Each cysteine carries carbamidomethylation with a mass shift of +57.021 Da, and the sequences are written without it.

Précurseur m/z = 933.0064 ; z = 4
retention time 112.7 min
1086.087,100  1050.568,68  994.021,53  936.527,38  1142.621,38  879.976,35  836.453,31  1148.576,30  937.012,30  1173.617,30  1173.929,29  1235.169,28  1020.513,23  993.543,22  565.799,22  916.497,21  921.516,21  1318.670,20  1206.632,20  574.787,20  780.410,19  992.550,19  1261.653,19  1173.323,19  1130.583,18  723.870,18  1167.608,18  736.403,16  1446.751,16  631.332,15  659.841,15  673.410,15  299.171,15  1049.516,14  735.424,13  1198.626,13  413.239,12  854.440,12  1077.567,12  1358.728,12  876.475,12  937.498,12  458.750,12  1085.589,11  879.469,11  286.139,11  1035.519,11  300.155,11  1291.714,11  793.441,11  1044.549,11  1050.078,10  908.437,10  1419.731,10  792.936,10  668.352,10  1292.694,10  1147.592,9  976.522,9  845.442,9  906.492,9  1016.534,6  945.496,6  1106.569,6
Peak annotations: 673.410: y5, 916.497: y7, 458.750: y7++, 1130.583: y9, 565.799: y9++, 1358.728: y11, 736.403: y12++, 792.936: y13++, 836.453: y14++, 879.976: y15++, 936.527: y16++, 993.543: y17++, 1050.078: y18++, 1085.589: y19++, 413.239: b4, 1020.513: b10, 1148.576: b11, 574.787: b11++, 1261.653: b12, 631.332: b12++, 1318.670: b13, 659.841: b13++, 1446.751: b14, 723.870: b14++, 780.410: b15++, 1291.714: b25-NH3++, 299.171: int. QLG, 300.155: int. VEA, 793.441: y13++ iso1
Best match: LVEAAEAHAQQLGQLALNLSSIILDVN[Deamidated]QDRLTQR
Certainty: high
Mods: deamidation on N27; Calculated mass: 3727.9857 Da; Intensity explained: 43%; Backbone bonds with an ion: 18 of 33; From protein: Laminin subunit alpha-5 (LAMA5, O15230); Position in protein: 2484-2517; Species: Homo sapiens; Residues whose order the peaks leave open: L1-A4, A5-Q10, L24-D25, V26-N27, Q28-D29, R30-R34

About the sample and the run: The biological material was derived from Homo sapiens. Sample details: material: lung tissue; clinical group: adjacent non-malignant lung tissue; method: nanoLC-MS/MS, Q Exactive Plus, data-dependent, label-free. Proteins were digested with trypsin. Method used for fragmentation: HCD.